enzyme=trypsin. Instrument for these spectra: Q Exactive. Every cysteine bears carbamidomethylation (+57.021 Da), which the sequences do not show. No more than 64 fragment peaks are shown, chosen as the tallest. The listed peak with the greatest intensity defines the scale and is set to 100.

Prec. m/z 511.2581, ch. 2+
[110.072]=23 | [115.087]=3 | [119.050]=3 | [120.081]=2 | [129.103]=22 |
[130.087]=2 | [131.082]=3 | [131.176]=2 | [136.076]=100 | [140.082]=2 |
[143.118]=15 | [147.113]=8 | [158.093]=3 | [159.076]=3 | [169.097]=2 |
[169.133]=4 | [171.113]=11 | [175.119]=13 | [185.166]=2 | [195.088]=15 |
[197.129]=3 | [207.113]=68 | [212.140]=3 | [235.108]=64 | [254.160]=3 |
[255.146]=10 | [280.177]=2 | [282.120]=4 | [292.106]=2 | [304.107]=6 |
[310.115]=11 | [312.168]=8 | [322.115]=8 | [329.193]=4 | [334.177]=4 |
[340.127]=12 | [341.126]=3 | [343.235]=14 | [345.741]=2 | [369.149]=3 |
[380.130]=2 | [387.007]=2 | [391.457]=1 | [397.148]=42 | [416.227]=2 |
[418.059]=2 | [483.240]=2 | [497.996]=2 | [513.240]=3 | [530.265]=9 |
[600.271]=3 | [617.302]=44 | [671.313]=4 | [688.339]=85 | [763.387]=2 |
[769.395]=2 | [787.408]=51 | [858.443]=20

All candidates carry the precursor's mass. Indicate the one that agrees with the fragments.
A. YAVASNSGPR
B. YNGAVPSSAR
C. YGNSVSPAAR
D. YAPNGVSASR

Choose A, YAVASNSGPR. Totals of matched b and y ions: 10 for A, 2 for B, 2 for C and 4 for D.

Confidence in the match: 0.99
Fragment assignments: {"y1 +R": 175.119, "y3 +GP": 329.193, "y4 +S": 416.227, "y5 +N": 530.265, "y6 +S": 617.302, "y7 +A": 688.339, "y8 +V": 787.408, "y9 +A": 858.443, "b2 +YA": 235.108, "b3 +V": 334.177, "y1-NH3": 158.093, "y2-H2O": 254.160, "y2-NH3": 255.146, "y3-NH3": 312.168, "y5-NH3": 513.240, "y6-NH3": 600.271, "y7-NH3": 671.313, "y8-H2O": 769.395, "a2": 207.113, "int. AS-CO": 131.082, "int. AV-CO": 143.118, "int. AS": 159.076, "int. AV": 171.113, "immonium Y": 136.076}